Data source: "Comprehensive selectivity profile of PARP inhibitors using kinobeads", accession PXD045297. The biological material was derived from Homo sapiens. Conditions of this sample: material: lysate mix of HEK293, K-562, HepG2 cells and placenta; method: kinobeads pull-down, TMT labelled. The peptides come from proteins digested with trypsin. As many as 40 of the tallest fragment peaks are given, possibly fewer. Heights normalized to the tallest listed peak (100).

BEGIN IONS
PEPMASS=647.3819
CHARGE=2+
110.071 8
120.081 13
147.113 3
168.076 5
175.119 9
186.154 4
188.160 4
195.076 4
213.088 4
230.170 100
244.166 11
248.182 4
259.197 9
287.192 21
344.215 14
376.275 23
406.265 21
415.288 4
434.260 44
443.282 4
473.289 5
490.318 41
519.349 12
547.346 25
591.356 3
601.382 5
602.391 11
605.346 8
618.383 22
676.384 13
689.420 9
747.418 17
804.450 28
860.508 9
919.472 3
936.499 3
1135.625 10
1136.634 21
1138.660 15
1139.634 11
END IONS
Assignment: (+229.16)-GFIAADNK(+229.16) (confidence 0.99)
Molecular formula: C53[13C]8H98N12[15N]2O16
Theoretical neutral mass: 1292.7494 Da
Precursor error: -0.1 ppm
Matched intensity: 73%
Cleavages seen: 7 of 7
Termini: one end was not made by the enzyme
Order taken from the database: none
Explained peaks: 120.081 imm F, 230.170 whole tag, 259.197 a(1), 287.192 b(1), 376.275 y(1), 406.265 a(2), 434.260 b(2), 473.289 y(2)-NH3, 490.318 y(2), 519.349 a(3), 547.346 b(3), 605.346 y(3), 618.383 b(4), 676.384 y(4), 689.420 b(5), 747.418 y(5), 804.450 b(6), 860.508 y(6)